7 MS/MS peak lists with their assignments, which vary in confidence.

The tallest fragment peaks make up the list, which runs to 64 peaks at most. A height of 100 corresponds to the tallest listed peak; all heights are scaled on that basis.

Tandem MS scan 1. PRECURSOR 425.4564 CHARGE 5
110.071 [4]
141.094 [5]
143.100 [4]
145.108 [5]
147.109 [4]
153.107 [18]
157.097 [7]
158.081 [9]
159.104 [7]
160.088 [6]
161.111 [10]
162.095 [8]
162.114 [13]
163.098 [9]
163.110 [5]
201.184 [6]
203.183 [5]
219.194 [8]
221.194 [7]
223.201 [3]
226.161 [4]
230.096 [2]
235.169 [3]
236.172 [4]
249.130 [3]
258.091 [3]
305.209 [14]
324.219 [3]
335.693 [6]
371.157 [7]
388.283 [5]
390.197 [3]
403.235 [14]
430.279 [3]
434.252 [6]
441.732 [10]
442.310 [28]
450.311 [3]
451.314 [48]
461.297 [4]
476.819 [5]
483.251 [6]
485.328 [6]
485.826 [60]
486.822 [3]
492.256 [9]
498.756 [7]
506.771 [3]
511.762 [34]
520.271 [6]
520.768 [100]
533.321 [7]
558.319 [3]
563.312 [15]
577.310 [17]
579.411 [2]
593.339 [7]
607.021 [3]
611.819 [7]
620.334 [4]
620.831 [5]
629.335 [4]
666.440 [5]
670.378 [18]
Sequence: [+304.2054]-Q[+0.9840]VHPDTGISK[+304.2054]K[+304.2054]
Confidence in the match: high, 99%
Other candidates: none
Elemental formula: C73[13C]21H159N24[15N]3O27 | Precursor error: -2.7 ppm | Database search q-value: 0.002
Fragment matches:
| m/z | ion |
|---|---|
| 451.314 | y1 |
| 226.161 | y1(2+) |
| 442.310 | y2(2+) |
| 485.826 | y3(2+) |
| 324.219 | y3(3+) |
| 434.252 | b1 |
| 533.321 | b2 |
| 670.378 | b3 |
| 335.693 | b3(2+) |
| 441.732 | b5(2+) |
| 492.256 | b6(2+) |
| 520.768 | b7(2+) |
| 577.310 | b8(2+) |
| 558.319 | b10(3+) |
| 476.819 | y3-H2O(2+) |
| 483.251 | b6-H2O(2+) |
| 511.762 | b7-H2O(2+) |
| 611.819 | b9-H2O(2+) |
| 371.157 | internal PDTG |
| 110.071 | imm(H) |
| 305.209 | intact tag |

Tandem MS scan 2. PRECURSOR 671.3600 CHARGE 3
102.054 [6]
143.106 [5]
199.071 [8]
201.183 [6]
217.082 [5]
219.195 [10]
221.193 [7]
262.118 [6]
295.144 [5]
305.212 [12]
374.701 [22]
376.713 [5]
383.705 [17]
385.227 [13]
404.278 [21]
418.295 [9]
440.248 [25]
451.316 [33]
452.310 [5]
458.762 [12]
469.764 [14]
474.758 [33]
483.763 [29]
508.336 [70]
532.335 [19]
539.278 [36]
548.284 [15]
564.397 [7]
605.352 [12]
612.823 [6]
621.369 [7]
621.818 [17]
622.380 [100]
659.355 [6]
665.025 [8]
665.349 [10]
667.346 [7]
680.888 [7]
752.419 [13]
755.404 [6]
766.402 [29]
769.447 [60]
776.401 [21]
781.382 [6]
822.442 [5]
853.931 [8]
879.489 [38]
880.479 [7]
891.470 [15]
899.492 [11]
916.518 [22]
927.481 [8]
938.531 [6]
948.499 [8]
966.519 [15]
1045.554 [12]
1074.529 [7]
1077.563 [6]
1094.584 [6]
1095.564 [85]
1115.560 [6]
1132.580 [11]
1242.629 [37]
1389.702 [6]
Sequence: [+304.2054]-VQSM[+15.9949]LSEFFNGK[+304.2054] selected as M+1
Confidence in the match: high, 99%
Other candidates: none
Elemental formula: C76[13C]14H143N21[15N]2O26S | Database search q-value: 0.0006
Fragment matches:
| m/z | ion |
|---|---|
| 451.316 | y1 |
| 508.336 | y2 |
| 622.380 | y3 |
| 769.447 | y4 |
| 385.227 | y4(2+) |
| 916.518 | y5 |
| 458.762 | y5(2+) |
| 1045.554 | y6 |
| 1132.580 | y7 |
| 404.278 | b1 |
| 532.335 | b2 |
| 766.402 | b4 |
| 879.489 | b5 |
| 966.519 | b6 |
| 1095.564 | b7 |
| 1242.629 | b8 |
| 1389.702 | b9 |
| 605.352 | y3-NH3 |
| 752.419 | y4-NH3 |
| 376.713 | y4-NH3(2+) |
| 899.492 | y5-NH3 |
| 1115.560 | y7-NH3 |
| 948.499 | b6-H2O |
| 1077.563 | b7-H2O |
| 665.025 | precursor-H2O(3+) |
| 665.349 | precursor-NH3(3+) |
| 199.071 | internal SE-H2O |
| 217.082 | internal SE |
| 262.118 | internal FN |
| 295.144 | internal FF |
| 102.054 | imm(E) |
| 305.212 | intact tag |

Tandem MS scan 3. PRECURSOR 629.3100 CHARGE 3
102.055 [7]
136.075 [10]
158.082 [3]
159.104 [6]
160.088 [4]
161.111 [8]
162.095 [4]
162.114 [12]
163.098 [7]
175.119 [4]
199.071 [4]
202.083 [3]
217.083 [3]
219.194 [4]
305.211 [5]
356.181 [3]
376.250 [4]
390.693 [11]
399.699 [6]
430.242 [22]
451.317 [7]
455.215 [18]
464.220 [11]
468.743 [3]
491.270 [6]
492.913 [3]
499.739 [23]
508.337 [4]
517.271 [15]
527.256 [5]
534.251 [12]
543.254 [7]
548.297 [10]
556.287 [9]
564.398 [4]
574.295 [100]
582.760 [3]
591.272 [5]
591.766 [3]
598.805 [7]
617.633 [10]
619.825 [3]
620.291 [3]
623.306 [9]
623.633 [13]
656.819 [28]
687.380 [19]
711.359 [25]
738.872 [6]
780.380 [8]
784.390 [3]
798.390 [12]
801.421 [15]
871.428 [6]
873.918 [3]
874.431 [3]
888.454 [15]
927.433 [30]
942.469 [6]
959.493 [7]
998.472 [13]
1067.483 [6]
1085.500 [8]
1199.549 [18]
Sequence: [+304.2054]-ADGYSQ[+0.9840]ASNLGSPSAR
Confidence in the match: high, 99%
Other candidates: none
Elemental formula: C71[13C]7H124N23[15N]O30 | Precursor error: -2.0 ppm | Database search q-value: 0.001
Fragment matches:
| m/z | ion |
|---|---|
| 175.119 | y1 |
| 430.242 | y4 |
| 517.271 | y5 |
| 574.295 | y6 |
| 687.380 | y7 |
| 801.421 | y8 |
| 888.454 | y9 |
| 959.493 | y10 |
| 376.250 | b1 |
| 491.270 | b2 |
| 548.297 | b3 |
| 711.359 | b4 |
| 798.390 | b5 |
| 927.433 | b6 |
| 998.472 | b7 |
| 1085.500 | b8 |
| 1199.549 | b9 |
| 556.287 | y6-H2O |
| 784.390 | y8-NH3 |
| 871.428 | y9-NH3 |
| 942.469 | y10-NH3 |
| 780.380 | b5-H2O |
| 1067.483 | b8-H2O |
| 623.306 | precursor-H2O(3+) |
| 623.633 | precursor-NH3(3+) |
| 199.071 | internal SQ[+0.9840]-H2O |
| 202.083 | internal SN |
| 217.083 | internal SQ[+0.9840] |
| 136.075 | imm(Y) |
| 305.211 | intact tag |

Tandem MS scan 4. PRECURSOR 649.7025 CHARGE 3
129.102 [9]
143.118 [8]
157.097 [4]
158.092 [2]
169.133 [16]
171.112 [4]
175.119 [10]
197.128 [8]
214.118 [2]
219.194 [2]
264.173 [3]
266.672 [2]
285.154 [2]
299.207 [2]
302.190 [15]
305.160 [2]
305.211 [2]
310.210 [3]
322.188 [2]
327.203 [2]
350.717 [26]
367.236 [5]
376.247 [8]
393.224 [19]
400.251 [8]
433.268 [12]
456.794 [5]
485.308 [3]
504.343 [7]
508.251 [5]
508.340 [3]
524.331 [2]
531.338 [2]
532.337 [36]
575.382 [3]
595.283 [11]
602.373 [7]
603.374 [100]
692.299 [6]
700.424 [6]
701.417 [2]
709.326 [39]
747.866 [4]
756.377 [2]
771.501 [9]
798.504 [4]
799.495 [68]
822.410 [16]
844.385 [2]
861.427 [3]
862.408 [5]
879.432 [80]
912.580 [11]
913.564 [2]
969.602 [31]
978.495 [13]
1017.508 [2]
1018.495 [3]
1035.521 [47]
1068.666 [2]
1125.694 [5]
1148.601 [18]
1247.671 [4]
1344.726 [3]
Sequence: [+304.2054]-AGVAPVLGVGINSDAFR
Confidence in the match: high, 99%
Other candidates: none
Elemental formula: C80[13C]7H143N24[15N]O25 | Precursor error: -1.8 ppm | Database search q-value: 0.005
Fragment matches:
| m/z | ion |
|---|---|
| 175.119 | y1 |
| 322.188 | y2 |
| 393.224 | y3 |
| 508.251 | y4 |
| 595.283 | y5 |
| 709.326 | y6 |
| 822.410 | y7 |
| 879.432 | y8 |
| 978.495 | y9 |
| 1035.521 | y10 |
| 1148.601 | y11 |
| 1247.671 | y12 |
| 1344.726 | y13 |
| 376.247 | b1 |
| 433.268 | b2 |
| 532.337 | b3 |
| 603.374 | b4 |
| 700.424 | b5 |
| 799.495 | b6 |
| 912.580 | b7 |
| 969.602 | b8 |
| 1068.666 | b9 |
| 1125.694 | b10 |
| 158.092 | y1-NH3 |
| 305.160 | y2-NH3 |
| 692.299 | y6-NH3 |
| 861.427 | y8-H2O |
| 862.408 | y8-NH3 |
| 1017.508 | y10-H2O |
| 1018.495 | y10-NH3 |
| 504.343 | a3 |
| 575.382 | a4 |
| 771.501 | a6 |
| 129.102 | internal GV-CO |
| 143.118 | internal VA-CO |
| 157.097 | internal GV |
| 169.133 | internal PV-CO |
| 171.112 | internal VA |
| 197.128 | internal PV |
| 214.118 | internal GVG |
| 285.154 | internal GIN |
| 310.210 | internal PVL |
| 327.203 | internal LGVG |
| 367.236 | internal VAPV |
| 305.211 | intact tag |

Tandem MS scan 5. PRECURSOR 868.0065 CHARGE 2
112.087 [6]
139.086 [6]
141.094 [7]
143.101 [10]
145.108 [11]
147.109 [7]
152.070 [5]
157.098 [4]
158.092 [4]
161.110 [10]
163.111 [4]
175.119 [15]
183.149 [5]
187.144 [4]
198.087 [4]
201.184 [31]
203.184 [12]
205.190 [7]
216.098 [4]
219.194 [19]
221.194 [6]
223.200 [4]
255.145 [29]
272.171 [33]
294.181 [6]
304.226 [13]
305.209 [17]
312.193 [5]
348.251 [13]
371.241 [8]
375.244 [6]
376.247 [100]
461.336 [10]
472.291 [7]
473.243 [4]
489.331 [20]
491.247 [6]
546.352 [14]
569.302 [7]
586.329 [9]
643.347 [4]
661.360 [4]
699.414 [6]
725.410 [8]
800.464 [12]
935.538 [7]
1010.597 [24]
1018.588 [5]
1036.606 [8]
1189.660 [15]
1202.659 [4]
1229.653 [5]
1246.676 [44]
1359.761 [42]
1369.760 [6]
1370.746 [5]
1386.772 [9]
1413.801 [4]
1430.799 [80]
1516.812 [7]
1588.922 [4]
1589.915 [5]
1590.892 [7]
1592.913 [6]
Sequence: none found

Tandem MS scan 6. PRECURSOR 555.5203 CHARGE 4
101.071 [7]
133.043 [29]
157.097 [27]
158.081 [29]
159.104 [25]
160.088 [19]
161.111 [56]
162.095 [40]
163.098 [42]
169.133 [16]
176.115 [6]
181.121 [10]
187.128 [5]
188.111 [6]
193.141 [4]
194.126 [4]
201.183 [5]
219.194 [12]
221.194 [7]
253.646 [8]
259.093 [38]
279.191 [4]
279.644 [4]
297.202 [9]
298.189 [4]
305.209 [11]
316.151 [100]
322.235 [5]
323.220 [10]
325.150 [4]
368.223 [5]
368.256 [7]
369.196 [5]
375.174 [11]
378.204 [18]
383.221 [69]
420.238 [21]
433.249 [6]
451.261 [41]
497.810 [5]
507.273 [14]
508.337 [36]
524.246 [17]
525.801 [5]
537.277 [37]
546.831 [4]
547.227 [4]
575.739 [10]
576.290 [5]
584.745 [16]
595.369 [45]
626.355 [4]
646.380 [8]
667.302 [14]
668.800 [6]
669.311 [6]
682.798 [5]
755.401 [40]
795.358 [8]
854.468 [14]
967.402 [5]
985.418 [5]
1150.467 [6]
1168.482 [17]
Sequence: [+304.2054]-DSC[+57.0215]QGDSGGPVVC[+57.0215]SGK[+304.2054] selected as M+1
Confidence in the match: high, 99%
Other candidates: none
Elemental formula: C75[13C]14H148N26[15N]2O33S2 | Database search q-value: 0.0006
Fragment matches:
| m/z | ion |
|---|---|
| 508.337 | y2 |
| 595.369 | y3 |
| 298.189 | y3(2+) |
| 755.401 | y4 |
| 378.204 | y4(2+) |
| 854.468 | y5 |
| 525.801 | y7(2+) |
| 420.238 | b1 |
| 507.273 | b2 |
| 667.302 | b3 |
| 795.358 | b4 |
| 967.402 | b6 |
| 1168.482 | b9 |
| 369.196 | y4-H2O(2+) |
| 1150.467 | b9-H2O |
| 101.071 | imm(Q) |
| 133.043 | imm(C(cam)) |

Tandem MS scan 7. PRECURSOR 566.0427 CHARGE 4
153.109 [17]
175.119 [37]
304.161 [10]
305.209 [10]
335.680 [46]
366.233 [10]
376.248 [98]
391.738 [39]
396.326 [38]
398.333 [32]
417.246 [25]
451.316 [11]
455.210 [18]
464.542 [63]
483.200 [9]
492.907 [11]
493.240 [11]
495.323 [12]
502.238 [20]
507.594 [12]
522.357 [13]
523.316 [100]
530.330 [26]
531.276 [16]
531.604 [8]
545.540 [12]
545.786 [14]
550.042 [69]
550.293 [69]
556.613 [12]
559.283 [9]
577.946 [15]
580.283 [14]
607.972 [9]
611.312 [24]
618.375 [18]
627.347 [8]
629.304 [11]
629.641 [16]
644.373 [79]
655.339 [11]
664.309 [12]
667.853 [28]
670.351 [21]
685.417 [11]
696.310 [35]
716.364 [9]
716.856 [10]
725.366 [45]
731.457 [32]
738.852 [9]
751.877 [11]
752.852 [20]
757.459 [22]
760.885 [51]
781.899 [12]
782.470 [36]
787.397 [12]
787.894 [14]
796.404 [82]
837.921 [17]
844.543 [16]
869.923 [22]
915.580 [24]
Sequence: no reliable match

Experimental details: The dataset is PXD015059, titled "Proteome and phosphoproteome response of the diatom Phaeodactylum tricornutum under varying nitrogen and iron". The specimen is from Phaeodactylum tricornutum. Proteins were proteolysed with trypsin. Recorded on LTQ Orbitrap Velos.